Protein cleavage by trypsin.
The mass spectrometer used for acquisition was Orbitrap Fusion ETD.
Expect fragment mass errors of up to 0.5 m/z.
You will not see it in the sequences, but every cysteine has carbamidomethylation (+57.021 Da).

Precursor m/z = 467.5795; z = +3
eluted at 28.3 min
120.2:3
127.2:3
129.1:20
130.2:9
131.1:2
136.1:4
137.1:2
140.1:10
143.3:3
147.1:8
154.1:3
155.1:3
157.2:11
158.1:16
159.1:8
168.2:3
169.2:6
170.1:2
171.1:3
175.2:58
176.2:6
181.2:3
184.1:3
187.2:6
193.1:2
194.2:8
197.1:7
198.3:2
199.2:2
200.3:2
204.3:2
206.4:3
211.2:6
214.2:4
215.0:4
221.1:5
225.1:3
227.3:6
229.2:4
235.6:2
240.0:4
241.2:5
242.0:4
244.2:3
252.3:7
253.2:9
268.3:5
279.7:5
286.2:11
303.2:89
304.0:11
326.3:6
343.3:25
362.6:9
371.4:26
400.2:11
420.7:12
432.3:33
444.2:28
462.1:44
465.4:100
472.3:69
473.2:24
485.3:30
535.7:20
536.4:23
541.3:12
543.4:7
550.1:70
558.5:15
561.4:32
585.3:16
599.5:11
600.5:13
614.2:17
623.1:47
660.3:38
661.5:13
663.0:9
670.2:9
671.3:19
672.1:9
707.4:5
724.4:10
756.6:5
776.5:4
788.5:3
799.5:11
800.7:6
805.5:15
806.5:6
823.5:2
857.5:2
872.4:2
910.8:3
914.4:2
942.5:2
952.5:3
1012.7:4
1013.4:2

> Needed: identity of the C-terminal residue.
R, arginine.

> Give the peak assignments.
* 175.2 = y1
* 303.2 = y2
* 432.3 = y3
* 561.4 = y4
* 660.3 = y5
* 465.4 = y7^2
* 623.1 = y10^2
* 214.2 = b2
* 343.3 = b3
* 472.3 = b4
* 585.3 = b5
* 371.4 = b6^2
* 420.7 = b7^2
* 485.3 = b8^2
* 550.1 = b9^2
* 157.2 = y1-H2O
* 158.1 = y1-NH3
* 286.2 = y2-NH3
* 543.4 = y4-H2O
* 799.5 = y6-NH3
* 129.1 = a1
* 614.2 = b10^2 or y10-H2O^2
* 462.1 = p-H2O^3
* 473.2 = b4 iso1
* 661.5 = y5 iso1

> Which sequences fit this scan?
RGEELRVEEQR
Est. probability: 0.99
Could also be: nothing close

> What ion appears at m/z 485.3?
The peak at m/z 485.3 belongs to b8^2, i.e. the first 8 residues (RGEELRVE), charge 2+.

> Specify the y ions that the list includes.
y1, y2, y3, y4, y5, y7 and y10.